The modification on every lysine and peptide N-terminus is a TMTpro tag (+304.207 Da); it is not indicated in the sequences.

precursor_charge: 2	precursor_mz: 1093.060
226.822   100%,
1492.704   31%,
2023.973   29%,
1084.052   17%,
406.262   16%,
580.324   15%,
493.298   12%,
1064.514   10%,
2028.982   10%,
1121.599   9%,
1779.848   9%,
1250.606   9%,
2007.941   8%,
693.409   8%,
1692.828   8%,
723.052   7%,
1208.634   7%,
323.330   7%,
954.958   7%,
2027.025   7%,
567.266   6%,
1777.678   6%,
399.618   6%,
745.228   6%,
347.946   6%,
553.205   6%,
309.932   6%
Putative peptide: TSSIGGQSVSYNQVNSPR
Confidence: 90%
Formula: C85[13C]7H150N26[15N]2O33
Calculated monoisotopic mass: 2184.1096 Da
Bonds covered: 7 of 17
Observed mass: 2184.105 Da
Assigned peaks:
y9	1064.514
y11	1250.606
y14	1492.704
y16	1692.828
y17	1779.848
b1	406.262
b2	493.298
b3	580.324
b4	693.409
b9	1121.599
b10	1208.634
prec-18^2	1084.052

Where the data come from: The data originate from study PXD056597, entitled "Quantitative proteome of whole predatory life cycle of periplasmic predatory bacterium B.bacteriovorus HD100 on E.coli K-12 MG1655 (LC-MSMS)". Sample: Bdellovibrio bacteriovorus HD100. The proteins were cleaved with trypsin. Instrument of acquisition: Orbitrap Fusion Lumos.